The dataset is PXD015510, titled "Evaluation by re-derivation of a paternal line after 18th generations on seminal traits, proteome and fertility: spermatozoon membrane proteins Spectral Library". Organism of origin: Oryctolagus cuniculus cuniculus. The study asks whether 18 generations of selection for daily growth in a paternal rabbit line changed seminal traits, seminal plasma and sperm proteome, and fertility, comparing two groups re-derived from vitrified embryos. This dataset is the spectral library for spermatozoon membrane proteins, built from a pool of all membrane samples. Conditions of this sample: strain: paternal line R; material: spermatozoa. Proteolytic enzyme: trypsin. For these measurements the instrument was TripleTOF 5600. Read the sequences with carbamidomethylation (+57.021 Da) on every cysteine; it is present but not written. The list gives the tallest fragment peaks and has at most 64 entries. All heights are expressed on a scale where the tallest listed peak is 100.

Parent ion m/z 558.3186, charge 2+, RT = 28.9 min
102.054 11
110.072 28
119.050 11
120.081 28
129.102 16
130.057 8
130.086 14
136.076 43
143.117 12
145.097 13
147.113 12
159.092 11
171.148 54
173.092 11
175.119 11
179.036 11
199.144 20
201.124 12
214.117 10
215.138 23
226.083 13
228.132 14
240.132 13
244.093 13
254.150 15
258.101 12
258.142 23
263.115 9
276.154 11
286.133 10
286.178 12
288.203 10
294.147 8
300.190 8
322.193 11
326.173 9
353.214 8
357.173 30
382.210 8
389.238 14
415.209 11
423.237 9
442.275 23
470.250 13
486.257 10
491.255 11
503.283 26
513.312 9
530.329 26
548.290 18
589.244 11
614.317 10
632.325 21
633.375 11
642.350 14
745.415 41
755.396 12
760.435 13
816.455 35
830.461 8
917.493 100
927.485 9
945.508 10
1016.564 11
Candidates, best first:
#1 VVTALENLEK, probability 99%
Molecular formula: C49H86N12O17
Calculated monoisotopic mass: 1114.6234 Da
Error: -0.7 ppm
Explained intensity: 43%
Bond coverage: 9 of 9
Observed mass: 1114.623 Da
Order not fixed by the main ion series: none
Peak assignments: 917.49 (y8) | 171.15 (a2) | 745.42 (y6) | 816.46 (y7) | 503.28 (y4) | 258.14 (y2-H2O) | 632.33 (y5) | 199.14 (b2) | 129.10 (y1-H2O) | 389.24 (y3) | 130.09 (y1-NH3) | 147.11 (y1) | 286.18 (int(TAL)) | 1016.56 (y9) | 102.05 (E immonium) | 276.15 (y2) | 614.32 (y5-H2O) | 486.26 (y4-NH3) | 300.19 (b3) | 353.21 (b4-H2O)